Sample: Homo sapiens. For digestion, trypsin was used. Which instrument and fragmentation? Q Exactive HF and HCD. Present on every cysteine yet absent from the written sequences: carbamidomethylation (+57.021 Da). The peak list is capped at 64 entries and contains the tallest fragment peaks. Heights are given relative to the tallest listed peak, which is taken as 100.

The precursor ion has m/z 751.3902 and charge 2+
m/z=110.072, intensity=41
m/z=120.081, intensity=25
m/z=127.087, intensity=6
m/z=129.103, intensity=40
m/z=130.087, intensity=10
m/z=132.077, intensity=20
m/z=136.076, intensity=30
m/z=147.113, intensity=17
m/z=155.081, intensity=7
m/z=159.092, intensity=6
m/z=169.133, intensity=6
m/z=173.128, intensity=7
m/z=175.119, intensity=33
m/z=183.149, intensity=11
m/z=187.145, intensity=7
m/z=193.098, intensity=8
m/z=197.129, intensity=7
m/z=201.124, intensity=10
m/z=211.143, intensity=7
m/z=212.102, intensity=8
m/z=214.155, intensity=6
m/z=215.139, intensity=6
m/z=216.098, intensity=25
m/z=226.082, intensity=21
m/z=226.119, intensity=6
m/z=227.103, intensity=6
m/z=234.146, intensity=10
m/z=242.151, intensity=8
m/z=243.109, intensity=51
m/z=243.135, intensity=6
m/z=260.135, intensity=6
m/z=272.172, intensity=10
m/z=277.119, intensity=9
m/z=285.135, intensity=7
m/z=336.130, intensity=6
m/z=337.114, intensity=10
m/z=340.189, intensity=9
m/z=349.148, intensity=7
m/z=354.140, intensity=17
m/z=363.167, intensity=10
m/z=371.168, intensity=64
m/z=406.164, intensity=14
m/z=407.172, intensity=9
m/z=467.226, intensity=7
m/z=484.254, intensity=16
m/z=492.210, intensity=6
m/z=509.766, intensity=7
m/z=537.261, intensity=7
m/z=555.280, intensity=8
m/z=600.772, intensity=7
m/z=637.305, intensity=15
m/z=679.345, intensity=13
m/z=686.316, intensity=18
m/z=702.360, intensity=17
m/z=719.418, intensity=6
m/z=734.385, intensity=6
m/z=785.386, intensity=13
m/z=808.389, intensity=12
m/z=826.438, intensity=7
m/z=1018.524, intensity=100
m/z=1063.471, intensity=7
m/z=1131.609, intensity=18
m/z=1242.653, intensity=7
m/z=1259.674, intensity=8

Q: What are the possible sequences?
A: NQQLPIESQMVSK
Reliability: almost certain, 99%

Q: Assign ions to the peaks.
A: {"1018.524": "y9", "371.168": "b3", "243.109": "b2", "129.103": "y1-H2O", "216.098": "int. SQ", "226.082": "b2-NH3", "686.316": "int. PIESQM", "1131.609": "y10", "354.140": "b3-NH3", "147.113": "y1", "484.254": "b4", "679.345": "y6", "808.389": "y7", "183.149": "int. LP-CO", "234.146": "y2", "130.087": "y1-NH3", "340.189": "int. PIE", "1259.674": "y11", "242.151": "int. QL", "555.280": "int. PIESQ", "1242.653": "y11-NH3", "467.226": "b4-NH3", "211.143": "int. LP", "509.766": "y9^2", "243.135": "int. IE", "214.155": "int. QL-CO", "215.139": "int. IE-CO"}

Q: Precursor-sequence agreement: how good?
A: The calculated m/z is 751.3876, so the error is +3.5 ppm.

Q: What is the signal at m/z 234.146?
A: For m/z 234.146, the assignment is y2: the last 2 residues (SK), charge 1+.

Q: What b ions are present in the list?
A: b2, b3 and b4.

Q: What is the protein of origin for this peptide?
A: U5 small nuclear ribonucleoprotein 200 kDa helicase (SNRNP200, O75643), residues 884 to 896.